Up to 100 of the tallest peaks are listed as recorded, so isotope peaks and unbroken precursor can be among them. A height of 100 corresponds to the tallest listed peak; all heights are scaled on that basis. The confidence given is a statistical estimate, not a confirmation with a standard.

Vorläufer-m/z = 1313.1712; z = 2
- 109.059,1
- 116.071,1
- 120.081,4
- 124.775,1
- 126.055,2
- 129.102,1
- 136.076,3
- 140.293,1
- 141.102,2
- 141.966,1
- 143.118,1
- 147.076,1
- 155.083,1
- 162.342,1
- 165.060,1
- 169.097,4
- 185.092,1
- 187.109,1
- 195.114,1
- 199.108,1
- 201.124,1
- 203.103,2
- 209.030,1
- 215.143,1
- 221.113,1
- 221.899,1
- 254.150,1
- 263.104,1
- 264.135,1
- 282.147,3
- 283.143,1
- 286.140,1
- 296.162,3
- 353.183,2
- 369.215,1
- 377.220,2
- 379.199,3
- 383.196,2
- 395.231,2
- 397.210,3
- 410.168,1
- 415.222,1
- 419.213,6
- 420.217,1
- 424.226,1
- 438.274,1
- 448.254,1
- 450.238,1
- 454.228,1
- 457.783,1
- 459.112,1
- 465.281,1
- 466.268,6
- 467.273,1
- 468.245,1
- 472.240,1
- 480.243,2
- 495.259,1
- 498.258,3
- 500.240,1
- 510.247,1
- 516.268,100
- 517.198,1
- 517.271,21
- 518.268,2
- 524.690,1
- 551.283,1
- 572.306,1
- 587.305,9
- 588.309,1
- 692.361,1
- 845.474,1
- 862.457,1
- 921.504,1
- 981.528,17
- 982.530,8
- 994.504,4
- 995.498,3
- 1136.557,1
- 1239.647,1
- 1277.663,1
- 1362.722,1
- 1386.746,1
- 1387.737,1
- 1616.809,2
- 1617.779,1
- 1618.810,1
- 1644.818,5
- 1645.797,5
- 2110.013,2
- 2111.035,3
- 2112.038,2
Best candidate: FDFISDIRPSVFGYPPSIAPPTTT - 0.90
Modifications: none | Theoretical neutral mass: 2624.3163 Da | Precursor error: +4.4 ppm | Matched intensity: 76% | Taxon: Marchantia polymorpha | Measured neutral mass: 2624.328 Da | Residues the ladder does not order: F1-D2, I4-R8, P9-V11, F12-Y14, P15-I18, P21-T22
Annotated peaks: 221.113 y2 +TT | 419.213 y4 +PT | 516.268 y5 +P | 587.305 y6 +A | 981.528 y10 | 263.104 b2 +FD | 410.168 b3 +F | 994.504 b8 | 1277.663 b11 +PSV | 1644.818 b14 +FGY | 203.103 y2-H2O | 498.258 y5-H2O | 1616.809 a14 | 141.102 int. AP-CO | 169.097 int. AP | 185.092 int. PS | 187.109 int. SV | 195.114 int. PP | 199.108 int. PT | 201.124 int. IS | 264.135 int. PPS-H2O | 282.147 int. PPS | 296.162 int. PPT | 369.215 int. PSIA | 395.231 int. PPSI | 397.210 int. PPTT | 466.268 int. PPSIA | 120.081 immonium F | 136.076 immonium Y | 420.217 y4 iso1 | 467.273 int. PPSIA iso1 | 517.271 y5 iso1 | 588.309 y6 iso1 | 982.530 y10 iso1

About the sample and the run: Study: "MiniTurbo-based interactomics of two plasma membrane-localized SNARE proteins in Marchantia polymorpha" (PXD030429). Sample source (organism): Marchantia polymorpha. The digest was prepared with trypsin. Fragmentation: HCD; instrument: Q Exactive.